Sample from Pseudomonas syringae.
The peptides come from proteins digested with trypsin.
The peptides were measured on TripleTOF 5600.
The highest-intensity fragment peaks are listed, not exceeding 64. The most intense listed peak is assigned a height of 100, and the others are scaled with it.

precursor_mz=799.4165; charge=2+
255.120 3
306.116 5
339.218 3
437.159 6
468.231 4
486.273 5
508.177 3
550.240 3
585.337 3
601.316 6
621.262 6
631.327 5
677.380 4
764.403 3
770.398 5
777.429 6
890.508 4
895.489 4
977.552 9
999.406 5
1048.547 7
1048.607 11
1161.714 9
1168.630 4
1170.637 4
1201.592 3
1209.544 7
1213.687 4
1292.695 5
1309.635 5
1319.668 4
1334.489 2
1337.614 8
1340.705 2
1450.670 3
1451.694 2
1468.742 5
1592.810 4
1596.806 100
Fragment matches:
777.43  y7
890.51  y8 +L
977.55  y9 +S
1048.61  y10 +A
1292.70  y12 +MI
306.12  b3 +ASM(ox)
437.16  b4 +M
550.24  b5 +I
621.26  b6 +A
1451.69  b14
Suggested sequence: ASM(ox)MIASLTEVSTLK (confidence 0.85); alternatively ASMM(ox)IASLTEVSTLK (confidence 0.10)
These differ only in where the modification sits.
Modified residues: oxidation on M3
Molecular formula: C67H120N16O24S2
Calculated monoisotopic mass: 1596.8103 Da
Precursor mass error: +5.1 ppm
Matched intensity: 20%
Cleavages seen: 7 of 14
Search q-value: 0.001
Precursor neutral mass: 1596.818 Da
Stretches of unproven order: A1-M3, T9-L14